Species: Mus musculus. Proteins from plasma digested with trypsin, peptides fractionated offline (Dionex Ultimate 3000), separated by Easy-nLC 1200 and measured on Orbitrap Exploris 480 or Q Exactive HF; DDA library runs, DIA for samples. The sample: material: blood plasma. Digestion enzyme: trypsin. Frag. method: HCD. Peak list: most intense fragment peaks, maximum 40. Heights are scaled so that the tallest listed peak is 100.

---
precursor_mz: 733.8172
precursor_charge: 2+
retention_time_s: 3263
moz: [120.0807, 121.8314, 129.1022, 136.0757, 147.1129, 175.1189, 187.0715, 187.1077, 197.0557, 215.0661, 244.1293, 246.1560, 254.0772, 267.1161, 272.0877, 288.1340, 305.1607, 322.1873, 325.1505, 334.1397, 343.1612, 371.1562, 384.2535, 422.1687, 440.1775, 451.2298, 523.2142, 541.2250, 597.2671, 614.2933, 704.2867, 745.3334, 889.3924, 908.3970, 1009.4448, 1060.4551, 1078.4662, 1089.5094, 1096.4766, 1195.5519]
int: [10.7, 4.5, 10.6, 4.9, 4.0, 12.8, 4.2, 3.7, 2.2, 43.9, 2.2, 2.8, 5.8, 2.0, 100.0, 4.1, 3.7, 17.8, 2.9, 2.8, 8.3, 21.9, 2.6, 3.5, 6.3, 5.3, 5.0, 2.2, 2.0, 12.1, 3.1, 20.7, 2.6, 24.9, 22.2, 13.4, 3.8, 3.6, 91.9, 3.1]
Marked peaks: b3 272.09, y8 1096.48, b2 215.07, y6 908.40, y7 1009.44, b4 371.16, y5 745.33, y2 322.19, y1 175.12, y4 614.29, F immonium 120.08, a4 343.16, b5-H2O 440.18, b3-H2O 254.08, y3 451.23, Y immonium 136.08, a2 187.07, y8-H2O 1078.47, y2-NH3 305.16, internal VS 187.11, b7-H2O 704.29, y9 1195.55, internal GVS 244.13, b2-H2O 197.06, b6-H2O 541.23, y4-NH3 597.27
Rank 1: (+27.99)-DAGVSTYMYEFR
Confidence: probable, 85%
Also possible: none of these (outside chance, 15%)
Theoretical neutral mass: 1465.6184 Da | Error: +1.0 ppm | Cleavages seen: 10 of 11 | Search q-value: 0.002